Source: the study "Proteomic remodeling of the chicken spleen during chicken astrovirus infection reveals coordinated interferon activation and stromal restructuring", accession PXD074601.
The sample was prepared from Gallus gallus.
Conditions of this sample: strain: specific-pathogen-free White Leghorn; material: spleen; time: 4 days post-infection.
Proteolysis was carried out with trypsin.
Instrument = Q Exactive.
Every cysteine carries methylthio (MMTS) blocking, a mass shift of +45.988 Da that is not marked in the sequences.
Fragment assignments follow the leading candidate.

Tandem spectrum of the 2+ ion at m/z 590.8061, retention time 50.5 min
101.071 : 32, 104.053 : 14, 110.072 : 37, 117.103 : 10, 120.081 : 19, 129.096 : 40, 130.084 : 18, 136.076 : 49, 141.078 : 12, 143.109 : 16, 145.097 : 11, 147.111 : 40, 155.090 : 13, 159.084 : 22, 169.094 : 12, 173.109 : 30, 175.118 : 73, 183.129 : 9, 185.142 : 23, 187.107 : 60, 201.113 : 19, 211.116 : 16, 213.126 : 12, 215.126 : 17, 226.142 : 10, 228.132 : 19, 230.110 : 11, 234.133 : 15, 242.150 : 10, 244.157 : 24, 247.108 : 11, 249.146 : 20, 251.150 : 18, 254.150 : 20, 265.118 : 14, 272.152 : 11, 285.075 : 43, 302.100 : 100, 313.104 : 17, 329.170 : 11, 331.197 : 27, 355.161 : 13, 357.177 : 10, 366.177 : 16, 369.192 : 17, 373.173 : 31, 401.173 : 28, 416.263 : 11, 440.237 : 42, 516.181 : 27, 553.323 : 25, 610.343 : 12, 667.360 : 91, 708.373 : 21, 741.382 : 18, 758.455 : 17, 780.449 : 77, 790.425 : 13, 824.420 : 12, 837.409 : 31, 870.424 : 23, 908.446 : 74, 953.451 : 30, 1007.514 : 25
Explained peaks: 175.118 [y1+ +R], 369.192 [y3+ +GH], 440.237 [y4+ +A], 553.323 [y5+ +I], 667.360 [y6+ +N], 780.449 [y7+ +I], 302.100 [b3+ +ADD], 401.173 [b4+ +V], 741.382 [b7+ +INI], 373.173 [a4+], 242.150 [internal-IAG], 110.072 [imm. H]
Interpretation: ADDVINIAGHR
Match confidence: 99%
Modifications: none | Monoisotopic mass: 1179.5996 Da | Share of listed intensity explained: 33% | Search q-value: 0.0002 | Protein: Acyl-CoA synthetase short-chain family member 3, mitochondrial (ACSS3, A0A8V0YE50) | Observed mass: 1179.598 Da